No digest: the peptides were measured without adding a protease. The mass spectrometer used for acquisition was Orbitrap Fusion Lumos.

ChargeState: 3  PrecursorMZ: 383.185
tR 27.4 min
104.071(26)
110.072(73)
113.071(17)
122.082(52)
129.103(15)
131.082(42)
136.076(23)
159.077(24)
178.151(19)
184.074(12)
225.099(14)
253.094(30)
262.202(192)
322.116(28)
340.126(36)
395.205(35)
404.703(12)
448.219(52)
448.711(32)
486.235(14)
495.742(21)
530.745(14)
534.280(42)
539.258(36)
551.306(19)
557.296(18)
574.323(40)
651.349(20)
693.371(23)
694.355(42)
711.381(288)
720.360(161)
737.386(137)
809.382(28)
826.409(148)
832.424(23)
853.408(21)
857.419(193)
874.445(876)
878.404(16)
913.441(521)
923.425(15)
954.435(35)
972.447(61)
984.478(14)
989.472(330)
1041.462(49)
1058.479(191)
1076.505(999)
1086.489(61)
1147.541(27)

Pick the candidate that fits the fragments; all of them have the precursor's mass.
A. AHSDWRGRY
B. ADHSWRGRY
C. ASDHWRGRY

It is C, ASDHWRGRY. b and y ions matched in the spectrum: 4 for A, 4 for B and 7 for C.

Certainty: firm
Annotated peaks: 110.072 Imm-H, 131.082 a2, 136.076 Imm-Y, 159.077 b2, 225.099 int DH-CO, 253.094 int DH, 322.116 int SDH-H2O, 340.126 int SDH, 395.205 y3, 486.235 y7-H2O^2, 534.280 y4-NH3, 551.306 y4, 720.360 y5-NH3, 737.386 y5, 857.419 y6-NH3, 874.445 y6, 972.447 y7-NH3, 989.472 y7, 1076.505 y8, 1147.541 prec